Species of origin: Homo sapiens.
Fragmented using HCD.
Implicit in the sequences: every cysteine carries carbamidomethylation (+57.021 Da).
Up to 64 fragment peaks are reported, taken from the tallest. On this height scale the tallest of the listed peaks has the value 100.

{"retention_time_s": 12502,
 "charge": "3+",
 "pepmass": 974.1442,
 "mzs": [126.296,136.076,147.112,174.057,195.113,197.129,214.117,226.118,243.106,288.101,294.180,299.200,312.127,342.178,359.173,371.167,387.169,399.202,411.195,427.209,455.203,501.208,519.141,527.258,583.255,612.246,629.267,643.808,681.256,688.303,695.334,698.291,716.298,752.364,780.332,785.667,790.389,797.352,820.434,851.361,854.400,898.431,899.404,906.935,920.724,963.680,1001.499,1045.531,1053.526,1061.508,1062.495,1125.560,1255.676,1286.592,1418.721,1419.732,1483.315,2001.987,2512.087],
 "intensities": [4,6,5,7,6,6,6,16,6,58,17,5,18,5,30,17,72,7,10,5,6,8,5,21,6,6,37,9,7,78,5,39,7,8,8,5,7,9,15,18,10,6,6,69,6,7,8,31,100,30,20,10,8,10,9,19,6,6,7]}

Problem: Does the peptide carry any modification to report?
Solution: Yes, the peptide bears acetylation on the N-terminus.

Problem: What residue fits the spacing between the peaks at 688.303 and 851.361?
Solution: The difference is 163.058, which corresponds to tyrosine (Y), residue mass 163.063.

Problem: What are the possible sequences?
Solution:
* [Acetyl]-MNVNQSVPPVPPFGQPQPIYPGYHQS | very high, 99%

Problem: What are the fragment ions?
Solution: 136.08: immonium Y; 174.06: b1; 195.11: int PP; 197.13: int VP; 214.12: int NV; 226.12: int QP; 243.11: int NQ; 288.10: b2; 294.18: int VPP; 342.18: int VNQ; 359.17: a3; 371.17: y3; 387.17: b3; 399.20: int PPFG; 411.20: int GQPQ; 455.20: int PGYH; 501.21: b4; 527.26: int PPFGQ; 583.26: int PGYHQ; 612.25: b5-NH3; 629.27: b5; 643.81: y11++; 688.30: y6; 698.29: b6-H2O; 716.30: b6; 797.35: b7-H2O; 851.36: y7; 898.43: y16-NH3++; 906.94: y16++; 1053.53: y19++; 1061.51: y9; 1286.59: y11

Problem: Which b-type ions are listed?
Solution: b1, b2, b3, b4, b5 and b6.

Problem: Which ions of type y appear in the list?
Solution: y3, y6, y7, y9, y11, y16 and y19.

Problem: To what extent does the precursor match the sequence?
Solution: Calculated m/z 974.1411 implies an error of +3.2 ppm.